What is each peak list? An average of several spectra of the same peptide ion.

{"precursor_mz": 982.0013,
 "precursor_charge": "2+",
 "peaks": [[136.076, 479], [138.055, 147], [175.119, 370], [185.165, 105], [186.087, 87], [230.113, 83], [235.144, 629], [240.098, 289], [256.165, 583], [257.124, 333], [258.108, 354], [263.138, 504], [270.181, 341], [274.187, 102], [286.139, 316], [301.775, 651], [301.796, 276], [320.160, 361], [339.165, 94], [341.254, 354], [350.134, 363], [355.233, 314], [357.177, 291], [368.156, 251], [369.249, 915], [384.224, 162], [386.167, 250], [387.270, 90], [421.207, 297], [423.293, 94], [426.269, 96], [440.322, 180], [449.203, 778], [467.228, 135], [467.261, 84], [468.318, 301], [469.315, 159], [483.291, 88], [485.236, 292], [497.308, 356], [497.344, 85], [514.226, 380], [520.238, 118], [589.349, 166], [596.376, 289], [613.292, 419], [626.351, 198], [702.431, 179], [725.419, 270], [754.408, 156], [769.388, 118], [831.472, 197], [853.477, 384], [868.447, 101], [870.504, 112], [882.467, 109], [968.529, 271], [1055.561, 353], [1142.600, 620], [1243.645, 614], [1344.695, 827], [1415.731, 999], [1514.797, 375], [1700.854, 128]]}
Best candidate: VYGEVATTSSHELAMIVR
Estimated confidence: very strong
Runners-up: nothing close
Mods: none
Formula: C85H139N23O28S
Intensity explained: 49%
Order not shown by the fragments: V1-Y2, A14-M15
Peak identities: 136.076 -> Y immonium | 175.119 -> y1 | 235.144 -> a2 | 263.138 -> b2 | 274.187 -> y2 | 286.139 -> int. GEV | 320.160 -> b3 | 350.134 -> int. YGE | 357.177 -> int. GEVA | 387.270 -> y3 | 421.207 -> a4 | 449.203 -> b4 | 467.228 -> int. SHEL | 589.349 -> y5 | 702.431 -> y6 | 831.472 -> y7 | 968.529 -> y8 | 1055.561 -> y9 | 1142.600 -> y10 | 1243.645 -> y11 | 1344.695 -> y12 | 1415.731 -> y13 | 1514.797 -> y14 | 1700.854 -> y16

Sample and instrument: Source organism: Escherichia coli. Ion dissociation was performed by HCD.